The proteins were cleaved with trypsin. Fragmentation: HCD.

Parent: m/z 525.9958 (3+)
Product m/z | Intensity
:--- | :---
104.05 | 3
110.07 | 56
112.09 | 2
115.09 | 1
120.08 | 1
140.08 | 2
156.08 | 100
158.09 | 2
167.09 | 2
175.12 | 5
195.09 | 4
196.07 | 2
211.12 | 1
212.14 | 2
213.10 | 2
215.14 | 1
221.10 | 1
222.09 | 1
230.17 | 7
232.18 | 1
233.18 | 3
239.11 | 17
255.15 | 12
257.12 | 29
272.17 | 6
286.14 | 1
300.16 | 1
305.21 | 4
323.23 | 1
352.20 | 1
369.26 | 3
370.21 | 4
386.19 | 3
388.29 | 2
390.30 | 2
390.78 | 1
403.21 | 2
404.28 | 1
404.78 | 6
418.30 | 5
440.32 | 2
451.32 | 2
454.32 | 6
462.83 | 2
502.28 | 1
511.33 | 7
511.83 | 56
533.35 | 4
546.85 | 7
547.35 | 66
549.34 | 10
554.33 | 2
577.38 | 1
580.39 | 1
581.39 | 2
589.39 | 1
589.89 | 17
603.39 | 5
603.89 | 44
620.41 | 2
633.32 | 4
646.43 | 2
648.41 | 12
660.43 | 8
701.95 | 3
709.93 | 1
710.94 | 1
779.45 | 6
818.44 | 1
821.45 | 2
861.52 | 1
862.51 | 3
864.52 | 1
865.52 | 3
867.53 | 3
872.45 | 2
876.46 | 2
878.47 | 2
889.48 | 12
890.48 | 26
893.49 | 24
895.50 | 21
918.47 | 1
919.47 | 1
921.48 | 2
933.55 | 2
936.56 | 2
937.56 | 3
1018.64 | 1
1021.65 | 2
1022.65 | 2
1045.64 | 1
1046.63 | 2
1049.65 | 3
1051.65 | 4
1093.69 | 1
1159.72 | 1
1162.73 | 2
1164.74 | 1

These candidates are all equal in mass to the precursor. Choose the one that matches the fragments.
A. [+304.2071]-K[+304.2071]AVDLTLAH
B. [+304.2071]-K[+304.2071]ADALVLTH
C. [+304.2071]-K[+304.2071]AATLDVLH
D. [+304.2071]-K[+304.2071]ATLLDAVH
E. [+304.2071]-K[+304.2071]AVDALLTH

E, i.e. [+304.2071]-K[+304.2071]AVDALLTH.

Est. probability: 99%
Fragment matches: 156.08 -> y1, 257.12 -> y2, 370.21 -> y3, 554.33 -> y5, 369.26 -> b1++, 404.78 -> b2++, 454.32 -> b3++, 1022.65 -> b4, 511.83 -> b4++, 1093.69 -> b5, 547.35 -> b5++, 603.89 -> b6++, 660.43 -> b7++, 239.11 -> y2-H2O, 352.20 -> y3-H2O, 821.45 -> y8-H2O, 701.95 -> b8-H2O++, 215.14 -> internal-LT, 286.14 -> internal-AVD, 300.16 -> internal-DAL, 110.07 -> imm H, 305.21 -> whole tag